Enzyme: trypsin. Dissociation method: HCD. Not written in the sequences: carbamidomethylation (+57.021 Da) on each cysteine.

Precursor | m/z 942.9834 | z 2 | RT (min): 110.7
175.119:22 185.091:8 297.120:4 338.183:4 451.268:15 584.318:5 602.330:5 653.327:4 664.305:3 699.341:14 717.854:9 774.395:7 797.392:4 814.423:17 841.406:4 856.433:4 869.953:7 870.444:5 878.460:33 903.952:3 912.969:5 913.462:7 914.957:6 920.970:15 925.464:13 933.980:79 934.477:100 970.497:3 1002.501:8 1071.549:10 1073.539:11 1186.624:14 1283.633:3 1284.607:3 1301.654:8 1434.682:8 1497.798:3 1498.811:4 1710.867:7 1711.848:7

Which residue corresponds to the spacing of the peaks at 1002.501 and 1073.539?
Subtraction gives 71.038, which matches the residue mass of alanine (A) (71.037).

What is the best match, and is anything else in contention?
EQGLRDIASTPHELYR (confident)

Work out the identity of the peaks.
y1 at 175.119, b3-H2O at 297.120, y2 at 338.183, y3 at 451.268, b5 at 584.318, b12²⁺ at 653.327, b6 at 699.341, b13²⁺ at 717.854, b14²⁺ at 774.395, y6-NH3 at 797.392, y6 at 814.423, y15-NH3²⁺ at 869.953, y15²⁺ at 878.460, prec-H2O²⁺ at 933.980, prec-NH3²⁺ at 934.477, b9 at 970.497, y8 at 1002.501, b10 at 1071.549, y9 at 1073.539, y10 at 1186.624, y11-H2O at 1283.633, y11 at 1301.654

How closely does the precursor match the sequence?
+1.7 ppm, based on a calculated m/z of 942.9818.

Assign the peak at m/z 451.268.
The ion y3 gives the peak at m/z 451.268; it corresponds to the last 3 residues (LYR), charge 1+.

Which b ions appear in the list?
b5, b6, b9, b10, b12, b13 and b14.

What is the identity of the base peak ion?
The signal at m/z 934.477 corresponds to prec-NH3²⁺, namely the whole peptide after loss of ammonia.